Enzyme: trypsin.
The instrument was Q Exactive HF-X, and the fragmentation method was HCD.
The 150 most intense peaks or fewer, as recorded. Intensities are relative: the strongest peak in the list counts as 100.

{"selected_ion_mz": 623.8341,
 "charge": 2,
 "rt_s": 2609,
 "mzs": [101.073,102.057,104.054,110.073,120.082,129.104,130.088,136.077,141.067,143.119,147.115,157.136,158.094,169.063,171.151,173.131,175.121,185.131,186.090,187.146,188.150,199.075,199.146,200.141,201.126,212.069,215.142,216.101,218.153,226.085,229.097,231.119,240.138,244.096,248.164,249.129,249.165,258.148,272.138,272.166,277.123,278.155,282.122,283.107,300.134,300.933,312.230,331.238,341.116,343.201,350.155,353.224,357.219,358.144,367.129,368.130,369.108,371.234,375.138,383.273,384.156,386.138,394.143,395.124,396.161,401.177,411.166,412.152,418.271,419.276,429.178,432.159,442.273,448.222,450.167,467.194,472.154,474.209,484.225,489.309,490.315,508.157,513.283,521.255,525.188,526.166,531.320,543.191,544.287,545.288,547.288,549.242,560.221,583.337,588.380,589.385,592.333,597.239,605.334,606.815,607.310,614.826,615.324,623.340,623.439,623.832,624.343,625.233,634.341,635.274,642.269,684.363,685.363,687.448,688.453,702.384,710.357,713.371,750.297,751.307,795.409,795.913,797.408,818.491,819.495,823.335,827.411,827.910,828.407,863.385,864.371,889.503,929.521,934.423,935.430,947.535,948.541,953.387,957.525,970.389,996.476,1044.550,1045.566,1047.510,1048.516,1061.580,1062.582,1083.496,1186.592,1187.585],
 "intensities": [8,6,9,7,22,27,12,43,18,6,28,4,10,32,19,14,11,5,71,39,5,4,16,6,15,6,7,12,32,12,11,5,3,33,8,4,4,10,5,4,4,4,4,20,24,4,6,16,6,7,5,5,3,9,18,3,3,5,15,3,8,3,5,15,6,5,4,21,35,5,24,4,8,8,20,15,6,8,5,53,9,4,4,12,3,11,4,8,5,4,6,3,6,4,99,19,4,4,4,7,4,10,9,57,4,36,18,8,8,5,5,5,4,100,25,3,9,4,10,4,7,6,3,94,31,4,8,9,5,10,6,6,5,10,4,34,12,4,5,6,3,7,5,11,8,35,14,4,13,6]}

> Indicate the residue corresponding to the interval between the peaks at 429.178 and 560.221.
Between the peaks lies a gap of 131.043, matching methionine (M), for which the residue mass is 131.040.

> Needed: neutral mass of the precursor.
Using (m/z − 1.00728) × 2, the mass is 1245.654 Da.

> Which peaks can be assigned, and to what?
y1+ +K	147.115
y2+ +A	218.153
y3+ +L	331.238
y4+ +S	418.271
y5+ +A	489.309
y6+ +V	588.380
y7+ +V	687.448
y8+ +M	818.491
y9+ +E	947.535
y10+ +N	1061.580
b2+ +AN	186.090
b3+ +N	300.134
b4+ +E	429.178
b5+ +M	560.221
y1-H2O+	129.104
y1-NH3+	130.088
y2-H2O+	200.141
y2-NH3+	201.126
y9-H2O+	929.521
y10-NH3+	1044.550
b2-NH3+	169.063
b3-H2O+	282.122
b3-NH3+	283.107
b4-H2O+	411.166
b4-NH3+	412.152
b5-NH3+	543.191
b6-NH3+	642.269
a2+	158.094
a3+	272.138
prec-H2O++	614.826
prec++	623.832
int LA-CO	157.136
int VV-CO	171.151
int LA	185.131
int VV	199.146
int NE-CO	216.101
int NE-H2O	226.085
int NN	229.097
int MV	231.119
int VAS-H2O	240.138
int NE	244.096
int VAS	258.148
int ASL	272.166
int ASLA	343.201
int VVAS	357.219
int VASL	371.234
int NEM	375.138
int NEMV	474.209
immonium E	102.057
immonium M	104.054
y4+ isotope	419.276
y5+ isotope	490.315
y6+ isotope	589.385
prec-H2O++ isotope	615.324
y7+ isotope	688.453
y8+ isotope	819.495
y9+ isotope	948.541
y10+ isotope	1062.582

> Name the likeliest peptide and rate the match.
1) ANNEMVVASLAK - firm, 99%

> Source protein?
Arginine--tRNA ligase (argS, A0ABS7V4N9, Leuconostoc gelidum), residues 2 to 13; number of other genes with the same peptide: 1.

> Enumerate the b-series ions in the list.
b2, b3, b4 and b5.

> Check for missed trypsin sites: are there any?
None were missed.

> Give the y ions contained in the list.
y1, y2, y3, y4, y5, y6, y7, y8, y9 and y10.